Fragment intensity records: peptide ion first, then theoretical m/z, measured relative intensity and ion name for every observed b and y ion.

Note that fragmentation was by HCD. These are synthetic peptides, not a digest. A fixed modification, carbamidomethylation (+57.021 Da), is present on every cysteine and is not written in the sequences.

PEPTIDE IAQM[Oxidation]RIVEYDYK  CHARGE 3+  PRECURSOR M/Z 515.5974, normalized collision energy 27
716.350,999 = y11++
680.832,556 = y10++
310.176,481 = y2
185.128,161 = b2
616.803,98 = y9++
147.113,84 = y1
588.266,53 = y4
618.308,52 = b10++
816.377,39 = y6
828.476,32 = b7
365.207,31 = b6++
729.408,29 = b6
479.263,25 = b8++
616.324,24 = b5
425.203,23 = y3
414.742,21 = b7++
308.665,20 = b5++
313.187,19 = b3
543.285,18 = y8++
957.519,9 = b8
560.795,8 = b9++
699.840,8 = b11++
929.461,7 = y7
460.222,5 = b4

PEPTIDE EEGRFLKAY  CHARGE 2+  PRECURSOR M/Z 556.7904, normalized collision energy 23
466.253,999 = b8++
860.462,399 = b7
253.118,328 = y2
732.367,170 = b6
427.748,160 = y7++
430.735,146 = b7++
492.269,122 = y8++
182.081,113 = y1
381.213,91 = y3
854.488,55 = y7
931.500,40 = b8
259.092,36 = b2
472.215,29 = b4
619.283,18 = b5
641.366,15 = y5

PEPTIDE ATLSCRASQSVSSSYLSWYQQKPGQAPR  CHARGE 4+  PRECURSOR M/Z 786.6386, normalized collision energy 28
625.342,999 = y6
991.990,588 = y17++
723.368,341 = y12++
779.910,309 = y13++
948.474,284 = y16++
953.459,262 = y25+++
861.442,255 = y14++
904.958,221 = y15++
1172.617,201 = y10
991.154,197 = y26+++
881.495,186 = y8
753.437,172 = y7
975.468,168 = b9
173.092,167 = b2
175.119,167 = y1
1041.524,159 = y18++
679.852,156 = y11++
1062.500,147 = b10
531.753,144 = b10++
1009.554,130 = y9
924.449,126 = y24+++
586.812,123 = y10++
847.409,120 = b8
272.172,102 = y2
1161.568,87 = b11
343.209,86 = y3
689.340,83 = b6
793.367,83 = b15++
990.479,76 = b27+++
1445.728,75 = y12
1085.040,72 = y19++
488.237,66 = b9++
760.377,63 = b7
528.289,62 = y5
1248.600,61 = b12
377.222,59 = y7++
624.804,58 = b12++
380.692,49 = b7++

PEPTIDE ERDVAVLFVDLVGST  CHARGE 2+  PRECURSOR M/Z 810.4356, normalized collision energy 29
1144.600,999 = b10
783.436,819 = b7
572.803,590 = b10++
670.352,578 = b6
1257.684,551 = b11
930.504,492 = b8
465.756,424 = b8++
1356.752,377 = b12
1029.573,341 = b9
515.290,301 = b9++
120.066,202 = y1
363.187,200 = y4
207.098,171 = y2
629.346,153 = b11++
1413.774,115 = b13
476.271,86 = y5

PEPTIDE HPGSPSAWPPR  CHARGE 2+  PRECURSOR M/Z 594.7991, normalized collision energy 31
954.479,999 = y9
235.119,879 = b2
1051.532,852 = y10
526.270,603 = y10++
810.426,502 = y7
897.458,370 = y8
369.224,314 = y3
175.119,145 = y1
405.716,140 = y7++
555.304,100 = y4
626.341,84 = y5
713.373,45 = y6
449.233,42 = y8++
272.172,36 = y2
820.374,32 = b8
917.426,26 = b9

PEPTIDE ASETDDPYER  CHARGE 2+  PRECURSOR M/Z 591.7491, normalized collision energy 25
564.278,999 = y4
895.379,839 = y7
794.332,518 = y6
679.305,364 = y5
1024.422,278 = y8
159.076,273 = b2
556.231,136 = y9++
389.167,125 = b4
512.715,115 = y8++
288.119,110 = b3
175.119,101 = y1
619.221,84 = b6
504.194,79 = b5
304.162,68 = y2
467.225,57 = y3
448.193,55 = y7++
1111.454,43 = y9
340.156,14 = y5++
397.669,10 = y6++
1008.379,10 = b9
879.337,6 = b8

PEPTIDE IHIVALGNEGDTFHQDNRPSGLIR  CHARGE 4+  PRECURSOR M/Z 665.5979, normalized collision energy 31
251.150,999 = b2
456.772,494 = y8++
364.234,492 = b3
856.927,348 = y15++
1006.980,327 = y18++
709.351,240 = y19+++
733.030,229 = y20+++
671.656,228 = y18+++
770.903,197 = y13++
646.845,195 = y11++
766.052,176 = y21+++
1099.041,150 = y20++
534.340,142 = b5
720.379,126 = y12++
921.448,117 = y16++
828.416,105 = y14++
578.315,104 = y10++
1063.522,104 = y19++
463.303,98 = b4
978.470,98 = y17++
803.747,94 = y22+++
571.620,82 = y15+++
652.649,79 = y17+++
514.271,73 = y13+++
514.286,73 = y9++
175.119,71 = y1
431.565,63 = y11+++
642.393,52 = y6
614.634,51 = y16+++
647.424,45 = b6
912.537,31 = y8
874.424,22 = b16++
818.488,22 = b8
1148.575,16 = y21++
849.433,14 = y23+++
610.817,12 = b12++
480.588,11 = y12+++
474.269,11 = b9++
673.333,10 = b18+++
560.293,9 = b11++
552.613,9 = y14+++
343.193,7 = y9+++

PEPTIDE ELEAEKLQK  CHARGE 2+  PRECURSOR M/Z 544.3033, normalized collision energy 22
845.473,999 = y7
423.240,692 = y7++
716.430,613 = y6
243.134,446 = b2
479.782,419 = y8++
147.113,284 = y1
516.350,272 = y4
645.393,240 = y5
941.494,216 = b8
372.177,164 = b3
572.256,136 = b5
813.435,118 = b7
275.171,74 = y2
388.255,68 = y3
358.719,40 = y6++

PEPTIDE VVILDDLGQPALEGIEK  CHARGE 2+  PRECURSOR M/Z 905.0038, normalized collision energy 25
856.477,999 = y8
1041.557,614 = y10
1384.695,340 = y13
312.228,313 = b3
199.144,247 = b2
655.366,225 = b6
1497.780,194 = y14
953.530,185 = b9
1269.668,164 = y12
805.935,153 = y15++
446.261,147 = y4
1154.642,141 = y11
768.450,139 = b7
984.536,117 = y9
575.304,103 = y5
425.312,88 = b4
540.339,75 = b5
825.472,71 = b8
749.393,66 = y14++
276.155,66 = y2
1610.864,63 = y15
688.388,57 = y6
147.113,25 = y1
1234.704,19 = b12
1363.747,18 = b13
1121.620,16 = b11
759.425,16 = y7
389.239,14 = y3
855.470,9 = y16++
1533.852,9 = b15
692.851,5 = y13++
1420.768,5 = b14
1050.583,5 = b10
1662.895,4 = b16
635.338,2 = y12++

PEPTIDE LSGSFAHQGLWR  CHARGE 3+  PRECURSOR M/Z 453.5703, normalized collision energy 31
796.421,999 = y6
623.310,974 = y11++
659.362,913 = y5
398.714,759 = y6++
531.304,683 = y4
175.119,564 = y1
867.458,467 = y7
579.794,436 = y10++
507.767,350 = y8++
201.123,291 = b2
361.198,208 = y2
434.233,176 = y7++
551.283,170 = y9++

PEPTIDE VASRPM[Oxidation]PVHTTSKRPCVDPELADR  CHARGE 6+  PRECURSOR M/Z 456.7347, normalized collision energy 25
361.183,999 = y3
679.344,789 = b18+++
474.267,621 = y4
175.119,195 = y1
290.146,192 = y2
711.695,155 = b19+++
237.637,91 = y4++
171.113,90 = b2
641.001,76 = b17+++
754.709,72 = b20+++
755.387,55 = b7
658.334,55 = b6
181.095,45 = y3++
457.733,37 = y8++
496.261,34 = b9++
350.685,25 = y6++
603.310,24 = y5
607.979,23 = b16+++
546.785,17 = b10++
329.671,14 = b6++
427.731,13 = b8++
700.362,11 = y6
522.284,10 = b14+++
854.455,8 = b8
1018.512,7 = b18++
378.197,7 = b7++
640.824,7 = b12++
443.219,6 = y11+++

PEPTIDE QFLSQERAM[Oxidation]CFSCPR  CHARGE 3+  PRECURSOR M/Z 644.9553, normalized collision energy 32
772.824,999 = y12++
829.366,583 = y13++
729.308,267 = y11++
665.279,241 = y10++
519.234,131 = y4
826.333,108 = y6
902.900,108 = y14++
666.303,100 = y5
276.134,91 = b2
272.172,87 = y2
600.757,77 = y9++
175.119,68 = y1
389.218,31 = b3
432.202,28 = y3
634.282,21 = b10++
960.490,20 = b8
136.589,12 = y2++

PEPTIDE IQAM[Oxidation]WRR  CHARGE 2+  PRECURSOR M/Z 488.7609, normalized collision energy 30
175.119,999 = y1
242.150,640 = b2
432.219,149 = y6++
313.187,136 = b3
735.372,131 = y5

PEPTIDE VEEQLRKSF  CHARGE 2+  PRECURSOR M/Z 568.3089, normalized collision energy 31
907.500,999 = y7
518.775,704 = y8++
229.118,505 = b2
778.457,370 = y6
1036.542,360 = y8
485.769,259 = b8++
454.253,214 = y7++
650.398,204 = y5
381.213,195 = y3
166.086,185 = y1
883.500,161 = b7
358.161,134 = b3
537.314,121 = y4
755.405,117 = b6